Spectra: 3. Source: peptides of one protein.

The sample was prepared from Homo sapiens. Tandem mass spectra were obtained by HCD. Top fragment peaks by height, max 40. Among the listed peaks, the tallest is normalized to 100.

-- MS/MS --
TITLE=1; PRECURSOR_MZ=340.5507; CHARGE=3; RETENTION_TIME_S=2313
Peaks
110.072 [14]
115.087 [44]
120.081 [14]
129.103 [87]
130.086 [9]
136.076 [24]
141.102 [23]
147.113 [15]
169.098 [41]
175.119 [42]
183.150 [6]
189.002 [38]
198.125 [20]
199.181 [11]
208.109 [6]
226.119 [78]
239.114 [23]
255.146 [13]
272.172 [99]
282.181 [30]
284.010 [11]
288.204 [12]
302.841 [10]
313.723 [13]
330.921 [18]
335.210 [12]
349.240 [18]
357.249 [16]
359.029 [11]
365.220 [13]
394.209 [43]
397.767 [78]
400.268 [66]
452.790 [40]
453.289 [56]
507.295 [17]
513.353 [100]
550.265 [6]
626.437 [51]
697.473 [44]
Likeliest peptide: PQPAILKPR
Reliability: 99%
Not ruled out: n/a
Assigned peaks: 141.10 -> PA-CO internal | 169.10 -> PA internal | 175.12 -> y1 | 198.13 -> a2 | 208.11 -> b2-H2O | 226.12 -> b2 | 255.15 -> y2-NH3 | 272.17 -> y2 | 282.18 -> PAI internal | 313.72 -> y5++ | 349.24 -> y6++ | 394.21 -> b4 | 397.77 -> y7++ | 400.27 -> y3 | 507.30 -> b5 | 513.35 -> y4 | 626.44 -> y5 | 697.47 -> y6

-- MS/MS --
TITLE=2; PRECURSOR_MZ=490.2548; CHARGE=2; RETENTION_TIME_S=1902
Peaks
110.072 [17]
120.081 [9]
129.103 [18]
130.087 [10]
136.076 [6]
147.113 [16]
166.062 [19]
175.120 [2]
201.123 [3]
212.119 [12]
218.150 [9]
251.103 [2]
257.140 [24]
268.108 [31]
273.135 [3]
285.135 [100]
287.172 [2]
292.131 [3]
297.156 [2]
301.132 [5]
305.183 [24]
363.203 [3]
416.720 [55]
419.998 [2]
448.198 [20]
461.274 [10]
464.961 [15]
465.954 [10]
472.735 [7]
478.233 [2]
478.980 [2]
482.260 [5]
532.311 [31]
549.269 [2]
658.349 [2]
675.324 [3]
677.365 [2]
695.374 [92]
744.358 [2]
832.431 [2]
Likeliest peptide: FHYAGVSAK
Reliability: 99%
Not ruled out: n/a
Assigned peaks: 110.07 -> imm. H | 120.08 -> imm. F | 129.10 -> y1-H2O | 130.09 -> y1-NH3 | 136.08 -> imm. Y | 147.11 -> y1 | 201.12 -> y2-NH3 | 218.15 -> y2 | 257.14 -> a2 | 273.14 -> HY-CO internal | 285.14 -> b2 | 287.17 -> y3-H2O | 292.13 -> YAG internal | 301.13 -> HY internal | 305.18 -> y3 | 416.72 -> y8++ | 448.20 -> b3 | 461.27 -> y5 | 532.31 -> y6 | 675.32 -> b6 | 677.37 -> y7-H2O | 695.37 -> y7 | 832.43 -> y8

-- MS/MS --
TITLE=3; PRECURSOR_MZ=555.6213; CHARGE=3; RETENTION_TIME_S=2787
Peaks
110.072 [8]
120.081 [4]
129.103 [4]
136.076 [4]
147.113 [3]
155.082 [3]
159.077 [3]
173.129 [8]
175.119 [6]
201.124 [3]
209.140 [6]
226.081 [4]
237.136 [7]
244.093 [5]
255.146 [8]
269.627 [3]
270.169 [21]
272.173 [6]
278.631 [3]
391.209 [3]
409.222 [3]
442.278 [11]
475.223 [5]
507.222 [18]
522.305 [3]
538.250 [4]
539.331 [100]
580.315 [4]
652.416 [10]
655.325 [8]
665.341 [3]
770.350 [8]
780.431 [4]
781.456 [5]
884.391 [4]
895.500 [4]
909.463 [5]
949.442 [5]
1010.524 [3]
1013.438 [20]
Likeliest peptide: HVATM[Oxidation]VDNELPGLPR
Reliability: 99%
Not ruled out: n/a
Assigned peaks: 110.07 -> imm. H | 155.08 -> PG internal | 175.12 -> y1 | 209.14 -> a2 | 226.08 -> NE-H2O internal | 237.14 -> b2 | 244.09 -> NE internal | 255.15 -> y2-NH3 | 269.63 -> b5-H2O++ | 270.17 -> y5++ | 272.17 -> y2 | 278.63 -> b5++ | 391.21 -> b4-H2O | 409.22 -> b4 | 442.28 -> y4 | 507.22 -> b9++ | 522.31 -> y5-NH3 | 538.25 -> b5-H2O | 539.33 -> y5 | 652.42 -> y6 | 655.33 -> b6 | 770.35 -> b7 | 781.46 -> y7 | 884.39 -> b8 | 895.50 -> y8 | 949.44 -> b9-CH4SO | 1010.52 -> y9 | 1013.44 -> b9

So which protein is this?
DNA-directed RNA polymerase II subunit RPB1 (POLR2A, P24928).